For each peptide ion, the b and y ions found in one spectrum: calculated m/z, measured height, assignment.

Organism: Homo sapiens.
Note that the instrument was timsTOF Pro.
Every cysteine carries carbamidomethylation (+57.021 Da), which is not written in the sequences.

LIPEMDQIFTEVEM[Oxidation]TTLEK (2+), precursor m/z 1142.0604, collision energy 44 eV
-----
389.239 <96> (y3)
453.271 <100> (b4)
490.287 <57> (y4)
584.311 <49> (b5)
591.335 <24> (y5)
699.338 <25> (b6)
738.370 <97> (y6)
827.397 <61> (b7)
867.413 <94> (y7)
940.481 <44> (b8)
966.481 <87> (y8)
1095.524 <52> (y9)
1196.572 <17> (y10)
1343.640 <21> (y11)
1416.708 <89> (b12)
-----

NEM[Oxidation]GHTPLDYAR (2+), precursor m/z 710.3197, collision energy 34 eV
-----
409.219 <43> (y3)
448.150 <49> (b4)
585.209 <100> (b5)
686.256 <22> (b6)
734.383 <40> (y6)
835.431 <46> (y7)
1011.420 <35> (b9)
1029.511 <34> (y9)
1245.521 <37> (b11)
-----

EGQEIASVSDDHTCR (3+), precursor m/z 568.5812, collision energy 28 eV
-----
315.130 <48> (b3)
402.159 <18> (y6++)
436.197 <19> (y3)
444.173 <28> (b4)
445.675 <30> (y7++)
495.209 <40> (y8++)
538.725 <42> (y9++)
573.256 <17> (y4)
574.243 <100> (y10++)
630.786 <24> (y11++)
688.283 <13> (y5)
695.307 <46> (y12++)
759.336 <19> (y13++)
803.310 <21> (y6)
890.342 <29> (y7)
989.411 <33> (y8)
1076.443 <22> (y9)
1147.480 <14> (y10)
-----

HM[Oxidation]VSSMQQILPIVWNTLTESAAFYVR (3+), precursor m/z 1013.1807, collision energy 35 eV
-----
437.251 <100> (y3)
529.742 <95> (b9++)
584.319 <52> (y4)
655.356 <63> (y5)
813.425 <20> (y7)
941.471 <65> (b16++)
942.468 <17> (y8)
945.392 <39> (b8)
1156.574 <92> (b20++)
1240.654 <89> (y21++)
-----

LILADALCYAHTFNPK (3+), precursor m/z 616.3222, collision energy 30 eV
-----
227.175 <28> (b2)
244.166 <4> (y2)
340.259 <23> (b3)
358.208 <11> (y3)
372.195 <24> (y6++)
489.246 <51> (y8++)
505.277 <31> (y4)
569.261 <46> (y9++)
597.361 <13> (b6)
606.325 <44> (y5)
625.803 <61> (y10++)
661.322 <66> (y11++)
718.835 <44> (y12++)
743.383 <34> (y6)
745.379 <33> (b13++)
754.354 <100> (y13++)
802.401 <51> (b14++)
810.896 <91> (y14++)
814.421 <35> (y7)
867.438 <28> (y15++)
977.484 <30> (y8)
1137.515 <35> (y9)
1250.599 <25> (y10)
-----

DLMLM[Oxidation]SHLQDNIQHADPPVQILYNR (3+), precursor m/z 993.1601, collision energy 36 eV
-----
452.225 <58> (y3)
678.393 <39> (y5)
707.310 <86> (b6)
711.878 <100> (y12++)
806.452 <39> (y6)
844.369 <22> (b7)
889.471 <90> (y15++)
939.927 <49> (b16++)
1099.626 <14> (y9)
1179.601 <62> (y20++)
1200.539 <37> (b10)
1285.690 <17> (y11)
-----

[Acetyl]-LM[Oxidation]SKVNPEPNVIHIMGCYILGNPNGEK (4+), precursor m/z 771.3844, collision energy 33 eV
-----
414.714 <45> (y8++)
414.718 <31> (b7++)
447.220 <24> (y4)
715.337 <100> (y7)
828.421 <29> (y8)
828.428 <20> (b7)
989.981 <11> (b17++)
1015.003 <6> (y18++)
1071.513 <23> (b18++)
1128.051 <14> (y20++)
1128.055 <38> (b19++)
-----

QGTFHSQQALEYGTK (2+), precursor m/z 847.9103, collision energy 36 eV
-----
305.182 <34> (y3)
434.203 <57> (b4)
468.245 <56> (y4)
571.262 <17> (b5)
597.288 <6> (y5)
658.294 <47> (b6)
710.372 <31> (y6)
781.409 <100> (y7)
786.353 <31> (b7)
909.468 <49> (y8)
914.411 <48> (b8)
1037.526 <62> (y9)
1098.533 <59> (b10)
1124.558 <52> (y10)
1261.617 <47> (y11)
-----

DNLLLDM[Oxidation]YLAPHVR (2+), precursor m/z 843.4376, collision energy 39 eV
-----
230.077 <95> (b2)
274.187 <95> (y2)
343.161 <78> (b3)
411.246 <99> (y3)
456.245 <48> (b4)
508.299 <65> (y4)
569.329 <78> (b5)
579.336 <63> (y5)
684.356 <45> (b6)
692.420 <100> (y6)
855.484 <52> (y7)
994.455 <16> (b8)
1002.519 <27> (y8)
1117.546 <28> (y9)
1230.630 <42> (y10)
1343.714 <34> (y11)
-----